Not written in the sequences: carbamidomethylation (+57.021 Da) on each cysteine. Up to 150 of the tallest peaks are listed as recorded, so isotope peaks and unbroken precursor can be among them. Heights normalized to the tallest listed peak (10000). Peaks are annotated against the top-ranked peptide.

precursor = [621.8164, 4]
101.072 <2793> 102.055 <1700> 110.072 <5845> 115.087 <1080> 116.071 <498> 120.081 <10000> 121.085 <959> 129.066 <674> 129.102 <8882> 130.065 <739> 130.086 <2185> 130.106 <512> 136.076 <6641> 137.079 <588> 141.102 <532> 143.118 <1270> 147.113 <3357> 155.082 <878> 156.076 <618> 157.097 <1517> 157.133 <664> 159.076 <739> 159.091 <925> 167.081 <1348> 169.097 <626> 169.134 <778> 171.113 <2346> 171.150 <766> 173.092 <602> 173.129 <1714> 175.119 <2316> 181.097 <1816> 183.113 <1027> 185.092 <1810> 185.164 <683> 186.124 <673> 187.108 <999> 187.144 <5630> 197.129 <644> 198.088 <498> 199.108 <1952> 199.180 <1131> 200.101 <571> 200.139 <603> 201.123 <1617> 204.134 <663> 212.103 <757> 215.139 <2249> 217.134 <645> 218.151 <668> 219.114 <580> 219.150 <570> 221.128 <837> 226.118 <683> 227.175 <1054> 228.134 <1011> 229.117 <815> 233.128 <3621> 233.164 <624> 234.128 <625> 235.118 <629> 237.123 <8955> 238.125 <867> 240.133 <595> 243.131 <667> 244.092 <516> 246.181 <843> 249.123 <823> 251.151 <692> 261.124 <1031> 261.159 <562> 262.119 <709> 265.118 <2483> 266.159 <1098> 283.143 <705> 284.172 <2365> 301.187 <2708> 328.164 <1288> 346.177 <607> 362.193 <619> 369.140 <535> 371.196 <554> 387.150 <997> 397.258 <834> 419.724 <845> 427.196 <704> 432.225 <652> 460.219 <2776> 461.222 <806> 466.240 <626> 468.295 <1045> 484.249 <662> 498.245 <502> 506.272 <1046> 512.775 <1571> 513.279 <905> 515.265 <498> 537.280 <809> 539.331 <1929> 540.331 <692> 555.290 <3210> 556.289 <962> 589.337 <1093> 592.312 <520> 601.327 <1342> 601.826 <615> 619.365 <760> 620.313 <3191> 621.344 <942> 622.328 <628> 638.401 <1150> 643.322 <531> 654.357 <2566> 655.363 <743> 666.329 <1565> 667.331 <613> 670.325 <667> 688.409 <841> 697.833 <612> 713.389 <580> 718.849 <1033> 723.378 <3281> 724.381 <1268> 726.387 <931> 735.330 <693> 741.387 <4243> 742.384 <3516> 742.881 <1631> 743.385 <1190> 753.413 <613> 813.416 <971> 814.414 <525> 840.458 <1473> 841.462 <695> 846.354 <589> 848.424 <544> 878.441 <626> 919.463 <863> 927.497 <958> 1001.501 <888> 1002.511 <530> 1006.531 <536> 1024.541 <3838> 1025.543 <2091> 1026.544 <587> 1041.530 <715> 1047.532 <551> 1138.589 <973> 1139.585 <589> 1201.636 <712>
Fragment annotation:
  120.081 Imm-F
  129.102 y1-H2O
  136.076 Imm-Y
  110.072 Imm-H
  741.387 b9
  1024.541 y10
  742.384 b9 isotope
  147.113 y1
  723.378 b9-H2O
  555.290 b7
  460.219 int. PTFN
  654.357 b8
  284.172 y2
  130.086 y1-NH3
  1025.543 y10 isotope
  539.331 y5
  512.775 y10^2
  840.458 y8
  328.164 int. PTF-H2O
  724.381 b9-H2O isotope
  743.385 b9 2nd isotope
  638.401 y6
  266.159 y2-H2O
  468.295 y4
  387.150 int. PSSD
  1138.589 y11
  556.289 b7 isotope
  121.085 Imm-F isotope
  927.497 y9
  513.279 y10^2 isotope
  1001.501 b11
  419.724 b10^2
  397.258 y3
  537.280 b7-H2O
  461.222 int. PTFN isotope
  212.103 int. GGP
  655.363 b8 isotope
  841.462 y8 isotope
  540.331 y5 isotope
  226.118 b3-NH3
  186.124 b2
  484.249 b6
  169.097 b2-NH3
  466.240 b6-H2O
  362.193 b9-H2O^2
  346.177 int. PTF
  1139.585 y11 isotope
  137.079 Imm-Y isotope
  1026.544 y10 2nd isotope
  371.196 b9^2
  1006.531 y10-H2O
  643.322 y12^2
  1002.511 b11 isotope
  130.106 y1-H2O isotope
Assignment: KGGPGSAVSPYPTFNPSSDVAALHK (99%)
Modified residues: none
Formula: C111H170N30O35
Theoretical neutral mass: 2483.2445 Da
Observed mass: 2483.236 Da

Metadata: Organism: Homo sapiens. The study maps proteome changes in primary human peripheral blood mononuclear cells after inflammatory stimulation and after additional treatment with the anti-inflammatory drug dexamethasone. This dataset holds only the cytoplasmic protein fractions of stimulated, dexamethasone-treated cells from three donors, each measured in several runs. Sample conditions: material: peripheral blood mononuclear cells; treatment: inflammatory stimulation plus dexamethasone; extract: cytoplasmic proteins. Fragmentation was done with HCD.